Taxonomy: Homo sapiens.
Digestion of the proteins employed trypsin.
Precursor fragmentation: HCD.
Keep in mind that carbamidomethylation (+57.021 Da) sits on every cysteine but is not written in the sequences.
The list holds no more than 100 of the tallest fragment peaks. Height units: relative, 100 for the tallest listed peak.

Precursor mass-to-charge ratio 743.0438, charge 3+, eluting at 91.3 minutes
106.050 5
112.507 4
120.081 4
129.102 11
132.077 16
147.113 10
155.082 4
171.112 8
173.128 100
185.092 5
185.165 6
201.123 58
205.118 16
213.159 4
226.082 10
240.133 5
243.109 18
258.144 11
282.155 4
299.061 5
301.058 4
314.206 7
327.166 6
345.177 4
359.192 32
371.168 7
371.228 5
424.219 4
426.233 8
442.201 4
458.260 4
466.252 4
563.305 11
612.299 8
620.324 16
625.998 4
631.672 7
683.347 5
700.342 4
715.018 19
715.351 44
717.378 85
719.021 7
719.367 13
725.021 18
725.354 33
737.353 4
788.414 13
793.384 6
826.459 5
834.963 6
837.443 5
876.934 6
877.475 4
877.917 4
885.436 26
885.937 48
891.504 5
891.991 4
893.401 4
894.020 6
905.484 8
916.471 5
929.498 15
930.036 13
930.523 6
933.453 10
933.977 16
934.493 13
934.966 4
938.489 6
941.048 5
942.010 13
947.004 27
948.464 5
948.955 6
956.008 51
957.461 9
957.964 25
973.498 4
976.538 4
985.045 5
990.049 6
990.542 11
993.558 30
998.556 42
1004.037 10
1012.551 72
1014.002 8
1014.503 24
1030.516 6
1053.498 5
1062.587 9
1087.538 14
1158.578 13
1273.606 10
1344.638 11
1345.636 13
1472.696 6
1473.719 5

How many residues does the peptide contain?
Number of residues: 25.

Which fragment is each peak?
mz,ion
466.25,y4
563.31,y5 +P
282.16,y5²⁺
620.32,y6 +G
717.38,y7 +P
359.19,y7²⁺
788.41,y8 +A
916.47,y10 +GA
973.50,y11 +G
1030.52,y12 +G
1087.54,y13 +G
1158.58,y14 +A
1273.61,y15 +D
1344.64,y16 +A
1472.70,y17 +Q
885.44,y20²⁺ +PSL
957.46,y22²⁺ +GS
1014.00,y23²⁺ +I
201.12,b2 +SI
314.21,b3 +I
371.23,b4 +G
458.26,b5 +S
948.46,y22-H2O²⁺
948.96,y22-NH3²⁺
173.13,a2
240.13,int. AAP
243.11,int. AGGG
258.14,int. IGS
426.23,int. PSLQ
612.30,int. PSLQAD
885.94,y20²⁺ M+1
1345.64,y16 M+1

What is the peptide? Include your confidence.
SIIGSPSLQADAGGGGAAPGPPRHG
Chance of being right: 99%
Also possible: n/a

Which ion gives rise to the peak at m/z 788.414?
m/z 788.414 is y8: the last 8 residues (APGPPRHG), charge 1+.

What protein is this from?
Isoform 2 of Ras/Rap GTPase-activating protein SynGAP (SYNGAP1, Q96PV0-2), residues 1261 to 1285.

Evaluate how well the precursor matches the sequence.
Taking 743.0453 as the calculated m/z, the error equals -2.1 ppm.

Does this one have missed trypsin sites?
1, on the C-terminal side of R23.